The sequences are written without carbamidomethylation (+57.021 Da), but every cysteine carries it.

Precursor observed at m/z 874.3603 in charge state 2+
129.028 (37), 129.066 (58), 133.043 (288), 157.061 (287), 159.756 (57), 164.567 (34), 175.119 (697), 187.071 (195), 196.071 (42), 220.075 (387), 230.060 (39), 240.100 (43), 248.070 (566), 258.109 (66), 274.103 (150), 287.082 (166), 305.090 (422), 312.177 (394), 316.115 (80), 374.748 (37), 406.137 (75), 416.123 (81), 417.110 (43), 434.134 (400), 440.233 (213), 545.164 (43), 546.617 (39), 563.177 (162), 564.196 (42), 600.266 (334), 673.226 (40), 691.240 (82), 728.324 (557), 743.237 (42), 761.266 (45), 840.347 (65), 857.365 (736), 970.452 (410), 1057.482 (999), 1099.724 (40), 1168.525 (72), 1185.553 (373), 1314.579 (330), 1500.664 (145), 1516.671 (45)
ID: CSGEEQSLEQCQHR - very high
PTMs: only the fixed ones
Formula: C66H106N24O28S2
Mass error: +0.6 ppm
Bonds covered: 12 of 13
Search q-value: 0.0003
Residues whose order the peaks leave open: C1-S2
Ions assigned: y8 (1057.482), y6 (857.365), y1 (175.119), b2 (248.070), y5 (728.324), b3 (305.090), y7 (970.452), b4 (434.134), y2 (312.177), a2 (220.075), y9 (1185.553), y4 (600.266), y10 (1314.579), a1 (133.043), y3 (440.233), int(GE) (187.071), b3-H2O (287.082), b5 (563.177), int(SGE) (274.103), y12 (1500.664), b6 (691.240), b4-H2O (416.123), int(GEE) (316.115), a4 (406.137), y9-NH3 (1168.525), int(EQ) (258.109), y6-NH3 (840.347), b5-H2O (545.164), b6-H2O (673.226), b2-H2O (230.060)

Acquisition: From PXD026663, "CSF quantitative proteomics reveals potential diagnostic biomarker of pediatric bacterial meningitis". Sample organism: Homo sapiens. Conditions of this sample: material: cerebrospinal fluid. Proteolysis: trypsin. The peptides were measured on Q Exactive. These are deconvoluted peaks, so an ion of higher charge, the precursor included, can appear at its 1+ m/z.